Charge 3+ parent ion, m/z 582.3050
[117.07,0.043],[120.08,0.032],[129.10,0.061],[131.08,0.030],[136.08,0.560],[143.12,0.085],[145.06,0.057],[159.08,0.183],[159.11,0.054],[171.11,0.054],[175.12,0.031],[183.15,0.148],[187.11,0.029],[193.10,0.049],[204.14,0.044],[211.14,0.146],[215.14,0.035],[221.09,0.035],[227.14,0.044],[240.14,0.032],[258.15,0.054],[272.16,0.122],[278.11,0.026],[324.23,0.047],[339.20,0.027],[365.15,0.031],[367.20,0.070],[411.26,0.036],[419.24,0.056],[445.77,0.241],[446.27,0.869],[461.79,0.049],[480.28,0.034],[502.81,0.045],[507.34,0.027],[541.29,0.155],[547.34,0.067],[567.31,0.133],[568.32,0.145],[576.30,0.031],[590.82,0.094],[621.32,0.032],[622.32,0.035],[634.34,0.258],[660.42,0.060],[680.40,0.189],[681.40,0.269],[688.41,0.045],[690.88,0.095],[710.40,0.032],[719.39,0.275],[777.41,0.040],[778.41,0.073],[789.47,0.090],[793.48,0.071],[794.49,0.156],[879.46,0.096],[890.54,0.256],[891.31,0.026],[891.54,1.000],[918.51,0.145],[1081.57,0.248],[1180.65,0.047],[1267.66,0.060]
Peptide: SGYGLSVYEELKMLR
Match confidence: near certain
Could also be: none found
Formula: C78H125N19O24S | Theoretical neutral mass: 1743.8866 Da | Bonds covered: 12 of 14 | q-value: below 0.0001 | From protein: Imidazolonepropionase (Celly_0854, F0RCZ9) | Protein's organism: Cellulophaga lytica | Observed mass: 1743.893 Da | Order not fixed by the main ion series: S1-G2, M13-L14
Annotation:
  136.08 immonium Y
  719.39 y12++
  634.34 y10++
  1081.57 y8
  541.29 y8++
  918.51 y7
  690.88 y11++
  590.82 y9++
  789.47 y6
  547.34 y4
  660.42 y5
  1267.66 y10
  145.06 b2
  419.24 y3
  258.15 int GLS
  1180.65 y9
  117.07 a2
  240.14 int GLS-H2O
  175.12 y1
  365.15 b4
  576.30 prec-H2O+++
Apparently also in the isolation window: TGLPLISLYGK [z=2] - b2 159.08, y2 204.14, b3 272.16, y3 367.20, y4 480.28, y5 567.31, y6 680.40, y7 793.48, y8 890.54

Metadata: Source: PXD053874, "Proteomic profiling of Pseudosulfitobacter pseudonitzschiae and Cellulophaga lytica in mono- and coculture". The study covers Cellulophaga lytica and Pseudosulfitobacter pseudonitzschiae. The sample: material: cells from agar colonies; medium: RMAR agar (1.2% agar). Cleaved with trypsin. Peptides were fragmented with HCD and the spectra were recorded on Orbitrap Exploris 480.